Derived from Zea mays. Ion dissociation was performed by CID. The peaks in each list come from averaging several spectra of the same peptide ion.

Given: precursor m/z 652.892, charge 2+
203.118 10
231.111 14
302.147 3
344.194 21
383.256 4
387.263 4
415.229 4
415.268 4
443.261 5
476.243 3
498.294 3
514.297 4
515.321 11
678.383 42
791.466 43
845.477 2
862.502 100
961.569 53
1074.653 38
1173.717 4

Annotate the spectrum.
y3 = 387.26; y4 = 515.32; y5 = 678.38; y6 = 791.47; y7 = 862.50; y8 = 961.57; y9 = 1074.65; y10 = 1173.72; b2 = 231.11; b3 = 344.19; b4 = 443.26; b5 = 514.30; y4-NH3 = 498.29; y7-NH3 = 845.48; a2 = 203.12; a4 = 415.27; internal VLVA = 383.26; internal ALYQ = 476.24

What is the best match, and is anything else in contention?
{"MVLVALYQIVR": 0.99}

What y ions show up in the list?
y3, y4, y5, y6, y7, y8, y9 and y10.